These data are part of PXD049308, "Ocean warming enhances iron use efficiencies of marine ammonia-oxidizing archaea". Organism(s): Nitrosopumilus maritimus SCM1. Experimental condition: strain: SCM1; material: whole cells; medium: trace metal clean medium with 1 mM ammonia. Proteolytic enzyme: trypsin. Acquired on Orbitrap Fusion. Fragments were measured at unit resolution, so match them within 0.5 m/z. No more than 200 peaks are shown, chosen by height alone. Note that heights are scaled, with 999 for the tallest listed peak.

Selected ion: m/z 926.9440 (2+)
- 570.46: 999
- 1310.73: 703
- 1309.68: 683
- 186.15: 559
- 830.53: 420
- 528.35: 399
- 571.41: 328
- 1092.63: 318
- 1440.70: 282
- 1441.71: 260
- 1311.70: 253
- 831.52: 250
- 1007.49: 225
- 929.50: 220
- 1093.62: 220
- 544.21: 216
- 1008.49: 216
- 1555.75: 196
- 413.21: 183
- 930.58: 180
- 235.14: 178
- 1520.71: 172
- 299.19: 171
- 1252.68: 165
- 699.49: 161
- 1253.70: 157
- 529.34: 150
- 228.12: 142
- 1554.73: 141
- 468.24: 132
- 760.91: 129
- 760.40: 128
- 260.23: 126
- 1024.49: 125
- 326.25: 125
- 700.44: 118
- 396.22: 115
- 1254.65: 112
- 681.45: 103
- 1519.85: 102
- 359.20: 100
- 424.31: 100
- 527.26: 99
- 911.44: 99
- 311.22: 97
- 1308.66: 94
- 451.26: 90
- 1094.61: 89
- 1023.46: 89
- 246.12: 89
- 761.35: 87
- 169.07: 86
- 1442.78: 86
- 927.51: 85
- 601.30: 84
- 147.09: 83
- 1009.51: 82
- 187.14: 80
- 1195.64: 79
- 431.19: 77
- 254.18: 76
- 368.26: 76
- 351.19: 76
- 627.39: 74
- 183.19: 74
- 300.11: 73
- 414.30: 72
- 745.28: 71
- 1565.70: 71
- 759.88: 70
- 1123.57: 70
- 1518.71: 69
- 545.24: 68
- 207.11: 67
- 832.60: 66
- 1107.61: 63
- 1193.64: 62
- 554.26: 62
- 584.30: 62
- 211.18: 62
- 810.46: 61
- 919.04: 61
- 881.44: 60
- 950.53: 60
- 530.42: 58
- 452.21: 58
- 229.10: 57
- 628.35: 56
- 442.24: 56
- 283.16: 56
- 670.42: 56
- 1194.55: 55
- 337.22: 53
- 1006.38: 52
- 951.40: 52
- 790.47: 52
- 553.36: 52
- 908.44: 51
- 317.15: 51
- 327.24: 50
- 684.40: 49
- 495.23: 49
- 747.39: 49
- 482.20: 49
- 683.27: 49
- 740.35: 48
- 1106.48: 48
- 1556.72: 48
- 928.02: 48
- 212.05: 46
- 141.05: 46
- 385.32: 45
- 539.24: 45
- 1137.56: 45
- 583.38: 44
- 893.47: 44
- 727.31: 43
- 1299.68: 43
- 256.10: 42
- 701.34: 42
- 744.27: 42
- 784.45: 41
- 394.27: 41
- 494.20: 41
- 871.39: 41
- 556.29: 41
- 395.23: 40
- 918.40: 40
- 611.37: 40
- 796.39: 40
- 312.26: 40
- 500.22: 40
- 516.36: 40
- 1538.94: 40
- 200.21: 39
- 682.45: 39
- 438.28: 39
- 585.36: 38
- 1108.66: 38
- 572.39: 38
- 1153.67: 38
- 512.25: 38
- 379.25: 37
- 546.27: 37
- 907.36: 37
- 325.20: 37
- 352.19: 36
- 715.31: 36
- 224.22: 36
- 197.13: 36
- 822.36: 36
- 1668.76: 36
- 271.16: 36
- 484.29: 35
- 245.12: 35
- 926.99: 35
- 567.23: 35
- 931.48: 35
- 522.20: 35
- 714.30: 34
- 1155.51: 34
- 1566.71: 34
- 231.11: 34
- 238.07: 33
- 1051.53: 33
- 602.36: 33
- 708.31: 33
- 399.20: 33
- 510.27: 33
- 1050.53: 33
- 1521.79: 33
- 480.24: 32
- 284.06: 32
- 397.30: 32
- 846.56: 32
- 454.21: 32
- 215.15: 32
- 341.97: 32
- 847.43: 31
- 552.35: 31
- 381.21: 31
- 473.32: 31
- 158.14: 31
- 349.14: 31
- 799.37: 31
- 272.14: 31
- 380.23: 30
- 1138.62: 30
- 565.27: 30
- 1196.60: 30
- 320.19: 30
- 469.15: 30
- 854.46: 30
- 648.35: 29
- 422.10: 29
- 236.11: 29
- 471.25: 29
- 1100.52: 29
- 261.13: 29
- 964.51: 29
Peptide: ANINMGC[+57.0215]YVMEPNVLK
Confidence in the match: secure
PTMs: carbamidomethylation on C7
Molecular formula: C79H129N21O24S3
Monoisotopic mass: 1851.8681 Da
Share of listed intensity explained: 45%
Backbone bonds with an ion: 14 of 15
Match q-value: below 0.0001
Precursor neutral mass: 1851.873 Da
Ions assigned: 570.46 [y5]; 1310.73 [y11 isotope]; 1309.68 [y11]; 186.15 [b2]; 830.53 [y7]; 571.41 [y5 isotope]; 1092.63 [y9]; 1440.70 [y12]; 1441.71 [y12 isotope]; 831.52 [y7 isotope]; 929.50 [y8]; 1093.62 [y9 isotope]; 544.21 [b5]; 413.21 [b4]; 299.19 [b3]; 1252.68 [y10]; 699.49 [y6]; 1253.70 [y10 isotope]; 1554.73 [y13]; 260.23 [y2]; 396.22 [b4-NH3]; 681.45 [y6-H2O]; 359.20 [y3]; 527.26 [b5-NH3]; 1023.46 [b9]; 761.35 [b7]; 169.07 [b2-NH3]; 601.30 [b6]; 147.09 [y1]; 414.30 [b4 isotope]; 545.24 [b5 isotope]; 584.30 [b6-NH3]; 553.36 [y5-NH3]; 385.32 [a4]; 1137.56 [b10-NH3]; 583.38 [b6-H2O]; 744.27 [b7-NH3]; 516.36 [a5]; 907.36 [b8-NH3]; 271.16 [a3]; 602.36 [b6 isotope]; 397.30 [b4-NH3 isotope]; 473.32 [y4]; 158.14 [a2]; 1138.62 [b10-NH3 isotope]